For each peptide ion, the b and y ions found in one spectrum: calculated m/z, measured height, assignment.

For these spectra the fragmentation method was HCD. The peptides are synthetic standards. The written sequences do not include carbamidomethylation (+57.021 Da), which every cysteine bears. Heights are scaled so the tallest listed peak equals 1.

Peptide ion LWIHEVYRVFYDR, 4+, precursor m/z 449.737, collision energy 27
175.12:0.12 [y1]
275.66:0.02 [b4++]
290.15:0.01 [y2]
300.17:0.13 [b2]
340.18:0.01 [b5++]
428.23:0.01 [y6++]
453.21:0.03 [y3]
461.90:1.00 [y10+++]
499.59:0.65 [y11+++]
509.76:0.10 [y7++]
559.29:0.22 [y8++]
561.62:0.91 [y12+++]
600.28:0.03 [y4]
623.81:0.66 [y9++]
692.34:0.99 [y10++]
699.35:0.02 [y5]
748.89:0.15 [y11++]

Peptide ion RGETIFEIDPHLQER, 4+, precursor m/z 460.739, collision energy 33
175.12:0.08 [y1]
214.13:0.02 [b2]
304.16:0.03 [y2]
341.69:0.39 [y5++]
343.17:0.15 [b3]
390.21:1.00 [y6++]
432.22:0.14 [y3]
444.22:0.76 [b4]
447.73:0.07 [y7++]
504.27:0.10 [y8++]
545.30:0.34 [y4]
557.30:0.42 [b5]
568.79:0.08 [y9++]
642.32:0.09 [y10++]
682.36:0.14 [y5]
704.37:0.07 [b6]
779.42:0.49 [y6]
833.42:0.05 [b7]
894.44:0.11 [y7]
1007.53:0.04 [y8]
1136.57:0.01 [y9]

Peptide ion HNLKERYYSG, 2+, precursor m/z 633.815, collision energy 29
252.11:1.00 [b2]
365.19:0.28 [b3]
552.78:0.40 [b8++]
565.29:0.63 [y9++]
596.30:0.21 [b9++]
774.34:0.28 [y6]
902.44:0.42 [y7]
1015.52:0.78 [y8]
1129.56:0.78 [y9]

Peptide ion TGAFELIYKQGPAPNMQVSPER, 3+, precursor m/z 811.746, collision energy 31
159.08:0.60 [b2]
175.12:0.27 [y1]
230.11:0.76 [b3]
377.18:0.18 [b4]
401.21:0.32 [y3]
488.25:0.63 [y4]
506.22:0.27 [b5]
529.26:0.97 [y9++]
587.31:0.52 [y5]
613.30:0.08 [y11++]
619.31:0.47 [b6]
641.81:0.10 [y12++]
705.84:0.09 [y13++]
715.37:0.51 [y6]
732.39:0.26 [b7]
769.89:0.65 [y14++]
794.41:0.17 [b15++]
846.41:0.34 [y7]
851.42:0.80 [y15++]
895.46:0.10 [b8]
907.96:0.50 [y16++]
960.46:0.26 [y8]
964.51:0.61 [y17++]
1029.03:0.34 [y18++]
1057.51:1.00 [y9]
1102.56:0.16 [y19++]
1128.55:0.10 [y10]
1151.61:0.10 [b10]
1208.63:0.14 [b11]
1225.60:0.29 [y11]
1282.62:0.57 [y12]
1410.68:0.26 [y13]

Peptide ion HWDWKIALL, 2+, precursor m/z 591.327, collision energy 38
132.10:0.16 [y1]
245.19:0.36 [y2]
324.15:1.00 [b2]
433.72:0.19 [b6++]
439.17:0.62 [b3]
469.24:0.20 [b7++]
625.25:0.55 [b4]
753.35:0.37 [b5]
937.47:0.16 [b7]